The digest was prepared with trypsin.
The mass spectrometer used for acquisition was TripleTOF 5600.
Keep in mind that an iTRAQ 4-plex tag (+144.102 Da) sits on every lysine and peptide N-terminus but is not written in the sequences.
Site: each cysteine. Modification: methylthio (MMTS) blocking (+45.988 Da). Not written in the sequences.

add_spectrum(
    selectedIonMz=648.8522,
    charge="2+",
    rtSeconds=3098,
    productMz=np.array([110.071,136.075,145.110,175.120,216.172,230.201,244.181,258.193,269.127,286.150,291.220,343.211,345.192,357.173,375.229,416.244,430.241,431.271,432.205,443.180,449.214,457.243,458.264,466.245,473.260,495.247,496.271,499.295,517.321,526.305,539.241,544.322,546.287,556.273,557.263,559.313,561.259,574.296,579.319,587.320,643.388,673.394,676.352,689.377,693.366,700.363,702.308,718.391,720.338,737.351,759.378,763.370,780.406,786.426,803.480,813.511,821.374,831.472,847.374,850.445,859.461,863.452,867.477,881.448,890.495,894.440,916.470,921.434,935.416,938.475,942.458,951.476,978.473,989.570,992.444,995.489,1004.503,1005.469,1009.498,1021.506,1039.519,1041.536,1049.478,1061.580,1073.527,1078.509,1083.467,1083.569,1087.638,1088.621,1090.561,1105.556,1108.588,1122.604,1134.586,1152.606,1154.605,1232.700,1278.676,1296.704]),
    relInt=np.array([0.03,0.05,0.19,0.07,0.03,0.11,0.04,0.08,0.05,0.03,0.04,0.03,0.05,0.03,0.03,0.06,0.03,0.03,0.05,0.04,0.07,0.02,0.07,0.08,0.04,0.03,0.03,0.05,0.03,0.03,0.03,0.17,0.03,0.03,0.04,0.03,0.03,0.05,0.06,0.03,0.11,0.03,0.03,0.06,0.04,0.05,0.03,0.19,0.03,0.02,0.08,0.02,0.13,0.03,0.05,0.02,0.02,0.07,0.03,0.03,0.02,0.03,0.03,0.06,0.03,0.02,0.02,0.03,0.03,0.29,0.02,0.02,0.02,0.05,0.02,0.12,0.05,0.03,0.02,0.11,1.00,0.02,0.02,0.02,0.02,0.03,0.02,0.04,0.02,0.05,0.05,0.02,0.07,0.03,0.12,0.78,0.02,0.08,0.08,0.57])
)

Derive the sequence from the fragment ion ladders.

The precursor ion at m/z 648.8522 carries charge 2+, so its neutral mass is 1295.690 Da.

From the C-terminus, the y series, with water plus one proton (19.018) as its origin:
y1 175.120: +156.102 = R
y3 466.245: +291.125 = possibly Q + Y (order not shown)
y4 579.319: +113.074 = L/I
y5 693.366: +114.047 = N
y6 780.406: +87.040 = S
y7 881.448: +101.042 = T
y8 938.475: +57.027 = G
y9 1039.519: +101.044 = T
Step from the final y ion to the whole peptide (MH+): 257.18 = L/I with the terminal +144.10

b ladder from the N-terminus, baseline proton = 1.007:
b1 258.193: +257.186 = L/I with the terminal +144.10
b ion 517.321: +259.128 = a gap of unknown composition
b ion 718.391: +201.070 = possibly N + S (order not shown)
b ion 831.472: +113.081 = L/I
b ion 1122.604: +291.132 = possibly Q + Y (order not shown)
End of the b ladder to MH+ - H2O: 156.08 = R

Putting the steps together: LTGTSNL[gap 291.132]R. This is not a full sequence. L = Leu or Ile.

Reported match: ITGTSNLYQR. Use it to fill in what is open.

YQ weighs 291.122, for the gap of 291.132.
The peptide's calculated mass is 1295.696 Da.

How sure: near certain, 99%
Annotation: {"175.120": "y1+", "466.245": "y3+", "579.319": "y4+", "693.366": "y5+", "780.406": "y6+", "881.448": "y7+", "938.475": "y8+", "1039.519": "y9+", "258.193": "b1+", "517.321": "b4+", "718.391": "b6+", "831.472": "b7+", "1122.604": "b9+", "286.150": "y2-NH3+", "449.214": "y3-NH3+", "676.352": "y5-NH3+", "763.370": "y6-NH3+", "863.452": "y7-H2O+", "921.434": "y8-NH3+", "1021.506": "y9-H2O+", "499.295": "b4-H2O+", "700.363": "b6-H2O+", "1105.556": "b9-NH3+", "230.201": "a1+", "803.480": "a7+", "1296.704": "prec+", "136.075": "Imm-Y", "145.110": "cleaved tag"}